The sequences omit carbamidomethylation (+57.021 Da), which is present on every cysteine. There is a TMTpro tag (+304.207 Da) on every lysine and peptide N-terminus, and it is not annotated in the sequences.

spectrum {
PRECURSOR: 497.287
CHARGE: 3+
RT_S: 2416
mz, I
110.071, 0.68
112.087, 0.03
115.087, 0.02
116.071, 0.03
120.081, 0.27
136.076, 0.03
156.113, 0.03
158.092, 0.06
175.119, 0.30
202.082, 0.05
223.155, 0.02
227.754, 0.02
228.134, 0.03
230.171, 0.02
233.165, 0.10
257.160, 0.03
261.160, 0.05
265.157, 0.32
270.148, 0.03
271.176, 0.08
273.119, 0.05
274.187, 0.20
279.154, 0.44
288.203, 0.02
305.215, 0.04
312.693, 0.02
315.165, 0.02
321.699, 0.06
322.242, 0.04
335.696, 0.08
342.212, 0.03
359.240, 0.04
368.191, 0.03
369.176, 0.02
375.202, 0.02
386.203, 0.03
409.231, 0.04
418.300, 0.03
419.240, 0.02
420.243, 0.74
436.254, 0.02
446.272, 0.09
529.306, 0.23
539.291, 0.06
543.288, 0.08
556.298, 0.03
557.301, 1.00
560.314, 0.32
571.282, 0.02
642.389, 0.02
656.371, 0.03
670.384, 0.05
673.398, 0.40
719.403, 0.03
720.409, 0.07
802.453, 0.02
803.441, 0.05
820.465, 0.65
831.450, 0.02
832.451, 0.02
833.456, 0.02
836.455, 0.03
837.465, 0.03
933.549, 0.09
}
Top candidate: DHIFLNSALR [very high, 99%]
Molecular formula: C61[13C]7H109N17[15N]2O18
Monoisotopic mass: 1488.8374 Da
Bonds covered: 9 of 9
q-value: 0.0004
Protein: D-glucuronyl C5-epimerase (GLCE, O94923)
Position in protein: 463-472
Organism: Homo sapiens
Order taken from the database: none
Peak annotations: 110.071: imm. H, 112.087: imm. R-NH3, 120.081: imm. F, 158.092: y1-NH3, 175.119: y1, 202.082: int NS, 228.134: int LN, 233.165: int IF-CO, 261.160: int IF, 270.148: b2-H2O++, 271.176: y2-NH3, 273.119: int NSA, 279.154: b2++, 288.203: y2, 305.215: intact tag, 315.165: int LNS, 335.696: b3++, 342.212: y3-NH3, 359.240: y3, 375.202: int FLN, 386.203: int LNSA, 409.231: b4++, 420.243: b1, 446.272: y4, 529.306: a2, 539.291: b2-H2O, 543.288: y5-NH3, 557.301: b2, 560.314: y5, 642.389: a3, 656.371: y6-NH3, 670.384: b3, 673.398: y6, 802.453: y7-H2O, 803.441: y7-NH3, 820.465: y7, 933.549: y8

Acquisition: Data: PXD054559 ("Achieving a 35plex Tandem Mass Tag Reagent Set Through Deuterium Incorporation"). The sample was obtained from Homo sapiens. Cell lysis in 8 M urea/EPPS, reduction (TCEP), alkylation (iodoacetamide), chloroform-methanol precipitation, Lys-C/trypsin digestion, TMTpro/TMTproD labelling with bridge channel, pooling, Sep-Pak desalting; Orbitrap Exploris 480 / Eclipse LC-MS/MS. Conditions of this sample: material: cells. Proteins were cut into peptides with trypsin. Spectra were acquired by HCD fragmentation.